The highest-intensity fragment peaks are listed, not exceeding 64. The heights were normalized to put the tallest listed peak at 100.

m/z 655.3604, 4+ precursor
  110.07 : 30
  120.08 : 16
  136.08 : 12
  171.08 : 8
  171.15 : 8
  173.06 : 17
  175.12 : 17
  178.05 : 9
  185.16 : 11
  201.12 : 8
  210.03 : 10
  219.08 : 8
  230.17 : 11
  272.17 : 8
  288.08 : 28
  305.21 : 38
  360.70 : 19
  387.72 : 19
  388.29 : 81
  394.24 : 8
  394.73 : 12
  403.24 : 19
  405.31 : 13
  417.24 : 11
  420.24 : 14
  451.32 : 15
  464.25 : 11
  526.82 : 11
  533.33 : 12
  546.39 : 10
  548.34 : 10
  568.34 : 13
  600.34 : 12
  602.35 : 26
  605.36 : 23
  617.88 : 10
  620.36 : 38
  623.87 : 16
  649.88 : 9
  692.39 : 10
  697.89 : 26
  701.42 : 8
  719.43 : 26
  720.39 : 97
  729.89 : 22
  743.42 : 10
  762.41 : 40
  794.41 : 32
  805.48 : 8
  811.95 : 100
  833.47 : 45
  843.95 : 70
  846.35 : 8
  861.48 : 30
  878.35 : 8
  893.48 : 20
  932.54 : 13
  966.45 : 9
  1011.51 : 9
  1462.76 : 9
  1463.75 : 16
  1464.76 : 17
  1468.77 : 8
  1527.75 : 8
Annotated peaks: 173.06 = b2, 175.12 = y1, 288.08 = b3, 305.21 = whole tag, 360.70 = b4^2, 417.24 = b5^2, 464.25 = y4, 526.82 = y7^2, 568.34 = y8-CH4SO^2, 600.34 = y8^2, 605.36 = GDK[TMTpro] internal, 617.88 = y9-CH4SO^2, 649.88 = y9^2, 692.39 = a4, 697.89 = y10-CH4SO^2, 720.39 = b4, 729.89 = y10^2, 762.41 = y11-CH4SO^2, 794.41 = y11^2, 805.48 = a5, 811.95 = y12-CH4SO^2, 833.47 = b5, 843.95 = y12^2, 861.48 = y13-CH4SO^2, 893.48 = y13^2, 932.54 = b6
Peptide call: DGDK[TMTpro]LVVEC[Carbamidomethyl]VM[Oxidation]K[TMTpro]GVTSTR
Match confidence: 99%
Competing matches: nothing close
Modifications: a TMTpro tag on K4, carbamidomethylation on C9, oxidation on M11 and a TMTpro tag on K12 | Error: +2.3 ppm | Backbone bonds with an ion: 12 of 17 | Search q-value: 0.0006 | Protein's organism: Mus musculus | Measured neutral mass: 2617.412 Da | Stretches of unproven order: D1-G2, K12-V14, T15-T17

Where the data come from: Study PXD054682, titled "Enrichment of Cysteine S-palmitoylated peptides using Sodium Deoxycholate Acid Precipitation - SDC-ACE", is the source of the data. Organisms in this study: Acyrthosiphon pisum and Mus musculus. Sample conditions: material: tissue membrane protein fraction (pooled TMT mix of six tissues); tmt channels: kidney, heart, brain, liver, brown adipose tissue, white adipose tissue (2 replicates each), tissue mixture; extract: SDC-ACE enriched de-palmitoylated peptides; method: TMTpro labelling, high pH RP fractionation, Orbitrap Exploris 480, HCD; fraction: high pH fraction 04. Protease used: trypsin. Peptide fragmentation: HCD.